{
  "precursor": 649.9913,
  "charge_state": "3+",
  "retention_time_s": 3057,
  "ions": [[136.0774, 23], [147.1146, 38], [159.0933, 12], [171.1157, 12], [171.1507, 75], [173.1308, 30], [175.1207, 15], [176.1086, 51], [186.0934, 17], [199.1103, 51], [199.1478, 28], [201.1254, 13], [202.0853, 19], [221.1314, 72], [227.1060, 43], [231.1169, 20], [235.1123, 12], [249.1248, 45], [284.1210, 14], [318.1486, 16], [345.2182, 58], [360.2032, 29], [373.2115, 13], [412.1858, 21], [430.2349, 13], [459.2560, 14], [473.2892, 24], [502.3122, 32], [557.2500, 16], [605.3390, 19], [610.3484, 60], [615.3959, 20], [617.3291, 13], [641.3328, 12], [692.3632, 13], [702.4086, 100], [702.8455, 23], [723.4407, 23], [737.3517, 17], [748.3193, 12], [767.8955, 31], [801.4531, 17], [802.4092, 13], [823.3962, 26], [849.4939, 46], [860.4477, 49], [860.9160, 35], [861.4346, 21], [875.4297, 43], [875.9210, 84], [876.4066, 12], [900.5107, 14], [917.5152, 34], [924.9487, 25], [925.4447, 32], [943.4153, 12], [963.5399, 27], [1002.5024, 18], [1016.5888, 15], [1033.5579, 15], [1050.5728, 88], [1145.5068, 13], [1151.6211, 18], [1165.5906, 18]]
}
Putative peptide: VVFEGNHYFYSPYPTK (confidence 0.95)
PTMs: none; Mass error: +16.3 ppm; Matched intensity: 20%; Bond coverage: 9 of 15; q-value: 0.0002; Observed mass: 1946.952 Da
Annotation: imm(Y) = 136.0774, y1 = 147.1146, a2 = 171.1507, b2 = 199.1478, y3 = 345.2182, y5 = 605.3390, y6 = 692.3632, y12^2 = 737.3517, y15^2 = 924.9487, y15^2 M+1 = 925.4447, y8 = 1002.5024, y9 = 1165.5906

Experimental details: Derived from Homo sapiens. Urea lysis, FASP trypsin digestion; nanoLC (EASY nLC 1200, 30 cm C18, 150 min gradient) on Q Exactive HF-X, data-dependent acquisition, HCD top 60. Recorded for this sample: strain: HK-2; material: cells; treatment: sodium oxalate. The enzyme used for digestion was trypsin. Fragmented using HCD.